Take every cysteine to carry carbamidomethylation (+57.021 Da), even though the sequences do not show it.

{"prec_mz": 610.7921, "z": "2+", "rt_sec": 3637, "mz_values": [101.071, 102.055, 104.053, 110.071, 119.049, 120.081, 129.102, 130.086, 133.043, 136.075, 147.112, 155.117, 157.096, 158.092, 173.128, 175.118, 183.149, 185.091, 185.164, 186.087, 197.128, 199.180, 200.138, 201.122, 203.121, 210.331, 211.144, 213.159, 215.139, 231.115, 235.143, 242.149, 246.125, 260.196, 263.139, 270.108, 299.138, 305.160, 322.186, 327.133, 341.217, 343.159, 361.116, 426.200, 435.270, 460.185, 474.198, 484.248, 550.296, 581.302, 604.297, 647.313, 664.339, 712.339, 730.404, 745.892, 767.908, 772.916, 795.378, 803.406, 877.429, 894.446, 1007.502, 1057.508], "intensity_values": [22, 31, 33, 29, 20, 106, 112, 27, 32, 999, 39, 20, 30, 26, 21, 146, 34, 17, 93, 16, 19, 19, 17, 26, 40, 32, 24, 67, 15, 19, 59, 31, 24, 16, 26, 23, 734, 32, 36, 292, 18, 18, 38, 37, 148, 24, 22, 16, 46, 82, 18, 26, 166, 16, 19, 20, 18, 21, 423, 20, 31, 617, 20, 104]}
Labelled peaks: 175.118 [y1]; 322.186 [y2]; 435.270 [y3]; 550.296 [y4]; 664.339 [y5]; 795.378 [y6]; 894.446 [y7]; 1057.508 [y8]; 327.133 [b2]; 426.200 [b3]; 158.092 [y1-NH3]; 305.160 [y2-NH3]; 647.313 [y5-NH3]; 299.138 [a2]; 203.121 [int(VM-CO)]; 231.115 [int(VM)]; 235.143 [int(YV-CO)]; 263.139 [int(YV)]; 343.159 [int(NDI)]; 361.116 [int(MND)]; 460.185 [int(VMND)]; 474.198 [int(MNDI)]; 104.053 [imm M]; 120.081 [imm F]; 136.075 [imm Y]
Putative peptide: YYVMNDIFR (prob. 0.99)
Mods: none
Chemical formula: C57H81N13O15S
Monoisotopic mass: 1219.5696 Da
Bonds covered: 8 of 8
Source protein: Nuclear transport factor 2 (LOC116304746, A0A6P8IWP2)
Residues: 113-121
Precursor neutral mass: 1219.570 Da

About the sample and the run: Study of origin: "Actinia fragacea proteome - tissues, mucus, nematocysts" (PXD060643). organism=Actinia fragacea. Recorded for this sample: material: nematocysts; extract: SDT buffer protein extract, trypsin digest. The proteins had been digested by trypsin. Acquired on Q Exactive HF.